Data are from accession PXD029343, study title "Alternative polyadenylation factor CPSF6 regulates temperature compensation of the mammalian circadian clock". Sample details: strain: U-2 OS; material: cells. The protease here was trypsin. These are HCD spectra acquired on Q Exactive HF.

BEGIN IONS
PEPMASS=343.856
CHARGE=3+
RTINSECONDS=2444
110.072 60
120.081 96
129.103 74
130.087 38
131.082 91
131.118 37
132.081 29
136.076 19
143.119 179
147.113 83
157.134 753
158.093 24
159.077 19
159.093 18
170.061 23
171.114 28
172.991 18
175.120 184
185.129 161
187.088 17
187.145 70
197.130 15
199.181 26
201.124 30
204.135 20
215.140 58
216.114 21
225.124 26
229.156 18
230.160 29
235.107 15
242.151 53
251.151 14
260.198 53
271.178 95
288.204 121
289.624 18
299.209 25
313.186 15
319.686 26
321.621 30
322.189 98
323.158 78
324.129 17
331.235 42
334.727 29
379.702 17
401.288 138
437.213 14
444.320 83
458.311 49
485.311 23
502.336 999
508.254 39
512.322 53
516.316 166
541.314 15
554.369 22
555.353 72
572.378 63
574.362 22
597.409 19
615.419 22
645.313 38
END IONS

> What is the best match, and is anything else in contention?
1. SALLHADFR, probability 0.99

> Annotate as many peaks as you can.
y1+ = 175.120, y2+ = 322.189, y3+ = 437.213, y4+ = 508.254, y5+ = 645.313, y5++ = 323.158, y6++ = 379.702, b2+ = 159.077, y1-NH3+ = 158.093, a2+ = 131.082, immonium H = 110.072, immonium F = 120.081

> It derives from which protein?
tRNA (guanine(26)-N(2))-dimethyltransferase (TRMT1, Q9NXH9), residues 467 to 475.

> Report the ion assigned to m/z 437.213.
The ion observed at m/z 437.213 is y3+. It represents the last 3 residues (DFR), charge 1+.